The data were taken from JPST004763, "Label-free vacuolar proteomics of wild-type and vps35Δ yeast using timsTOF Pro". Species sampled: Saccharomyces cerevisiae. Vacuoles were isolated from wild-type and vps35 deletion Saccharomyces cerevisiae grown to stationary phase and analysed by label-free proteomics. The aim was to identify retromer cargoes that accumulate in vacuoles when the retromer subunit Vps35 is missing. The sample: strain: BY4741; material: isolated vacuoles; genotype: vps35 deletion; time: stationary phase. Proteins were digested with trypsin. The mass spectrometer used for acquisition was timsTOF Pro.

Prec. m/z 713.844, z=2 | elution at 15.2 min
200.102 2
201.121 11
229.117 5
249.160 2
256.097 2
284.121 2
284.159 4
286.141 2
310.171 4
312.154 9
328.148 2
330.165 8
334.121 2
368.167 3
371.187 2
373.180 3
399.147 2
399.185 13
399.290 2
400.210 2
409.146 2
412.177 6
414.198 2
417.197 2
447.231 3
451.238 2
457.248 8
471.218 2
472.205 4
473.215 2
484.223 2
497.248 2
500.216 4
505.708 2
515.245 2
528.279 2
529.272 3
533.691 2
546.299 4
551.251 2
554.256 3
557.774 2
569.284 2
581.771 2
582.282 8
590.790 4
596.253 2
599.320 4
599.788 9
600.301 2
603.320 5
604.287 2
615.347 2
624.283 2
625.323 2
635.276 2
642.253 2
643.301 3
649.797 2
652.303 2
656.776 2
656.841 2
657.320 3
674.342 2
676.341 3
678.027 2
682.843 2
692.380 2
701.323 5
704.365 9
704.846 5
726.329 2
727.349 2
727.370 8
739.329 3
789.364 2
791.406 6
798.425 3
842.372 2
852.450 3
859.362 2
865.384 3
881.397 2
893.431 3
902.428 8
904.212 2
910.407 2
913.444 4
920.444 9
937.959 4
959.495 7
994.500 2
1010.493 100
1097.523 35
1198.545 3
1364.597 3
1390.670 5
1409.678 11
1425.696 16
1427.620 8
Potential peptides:
1. DLTSPDAQAAFYK - 99%
Modifications: none
Matched intensity: 51%
Backbone bonds with an ion: 10 of 12
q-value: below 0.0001
Protein: Mitochondrial inner membrane i-AAA protease supercomplex subunit YME1 (YME1, P32795)
Protein positions: 114-126
Organism: Saccharomyces cerevisiae
Neutral mass: 1425.673 Da
Fragment assignments: 310.171 is y2 +YK, 457.248 is y3 +F, 528.279 is y4 +A, 599.320 is y5 +A, 727.370 is y6 +Q, 798.425 is y7 +A, 913.444 is y8 +D, 1010.493 is y9 +P, 1097.523 is y10 +S, 599.788 is y11++ +T, 229.117 is b2 +DL, 330.165 is b3 +T, 417.197 is b4 +S, 582.282 is y5-NH3, 590.790 is y11-H2O++, 312.154 is b3-H2O, 399.185 is b4-H2O, 881.397 is b9-H2O, 201.121 is a2, 704.846 is p-H2O++, 200.102 is int. AQ, 284.121 is int. PDA, 286.141 is int. TSP, 554.256 is int. PDAQAA